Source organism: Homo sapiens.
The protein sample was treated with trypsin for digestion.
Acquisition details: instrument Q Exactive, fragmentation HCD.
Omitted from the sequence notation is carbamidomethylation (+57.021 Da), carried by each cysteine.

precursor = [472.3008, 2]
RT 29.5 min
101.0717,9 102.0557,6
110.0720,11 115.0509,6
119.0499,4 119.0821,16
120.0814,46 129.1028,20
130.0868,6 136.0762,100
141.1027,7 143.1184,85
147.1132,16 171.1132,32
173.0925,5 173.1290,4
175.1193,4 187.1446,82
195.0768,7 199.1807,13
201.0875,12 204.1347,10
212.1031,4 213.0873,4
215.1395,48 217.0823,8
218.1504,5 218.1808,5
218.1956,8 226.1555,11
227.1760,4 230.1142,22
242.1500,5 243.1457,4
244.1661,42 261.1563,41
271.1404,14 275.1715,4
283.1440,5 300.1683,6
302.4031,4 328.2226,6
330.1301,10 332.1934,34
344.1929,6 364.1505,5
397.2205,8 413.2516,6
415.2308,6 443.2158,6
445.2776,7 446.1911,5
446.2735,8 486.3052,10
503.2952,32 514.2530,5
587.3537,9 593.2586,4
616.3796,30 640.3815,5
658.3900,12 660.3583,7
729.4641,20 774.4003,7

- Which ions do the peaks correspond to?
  [(129.10, "y1-18"), (130.09, "y1-17"), (147.11, "y1"), (187.14, "a2"), (204.13, "y2"), (215.14, "b2"), (328.22, "b3"), (413.25, "LGK(gg) internal"), (446.27, "y3"), (503.30, "y4"), (616.38, "y5"), (729.46, "y6")]

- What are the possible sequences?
  TLILGK(gg)GK
Match confidence: confident, 99%

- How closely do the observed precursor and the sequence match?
  The m/z should be 472.3004 in theory, so the error is +0.9 ppm.

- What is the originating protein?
  Beta-1,4-galactosyltransferase 4 (B4GALT4, O60513), residues 54 to 61.

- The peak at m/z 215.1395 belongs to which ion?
  Peak at m/z 215.1395, assigned b2: the first 2 residues (TL), charge 1+.